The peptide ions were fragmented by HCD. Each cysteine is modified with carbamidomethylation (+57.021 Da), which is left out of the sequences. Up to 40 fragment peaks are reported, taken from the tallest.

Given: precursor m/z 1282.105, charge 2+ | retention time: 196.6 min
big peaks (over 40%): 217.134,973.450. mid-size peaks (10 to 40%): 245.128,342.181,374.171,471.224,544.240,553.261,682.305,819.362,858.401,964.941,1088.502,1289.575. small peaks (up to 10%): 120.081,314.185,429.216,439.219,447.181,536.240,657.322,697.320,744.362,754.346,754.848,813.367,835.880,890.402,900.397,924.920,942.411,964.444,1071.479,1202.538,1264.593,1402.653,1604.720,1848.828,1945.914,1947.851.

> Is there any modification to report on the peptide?
Yes, the peptide is modified: cyclisation to pyroglutamate on the N-terminus.

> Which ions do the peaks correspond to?
439.219 y3+
553.261 y4+
682.305 y5+
819.362 y6+
890.402 y7+
1088.502 y9+
1202.538 y10+
1289.575 y11+
1402.653 y12+
1604.720 y14+
1848.828 y16+
924.920 y16++
973.450 y17++
374.171 b3+
471.224 b4+
536.240 y4-NH3+
1071.479 y9-NH3+
964.444 y17-H2O++
964.941 y17-NH3++
217.134 int. PF-CO
245.128 int. PF
342.181 int. PFP
429.216 int. PPFS
544.240 int. PPFSD
657.322 int. PPFSDI
120.081 imm. F

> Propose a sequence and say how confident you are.
(pyro)-QYVPFPPFSDISNPTAHENYEK (almost certain, 99%)

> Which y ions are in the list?
y3, y4, y5, y6, y7, y9, y10, y11, y12, y14, y16 and y17.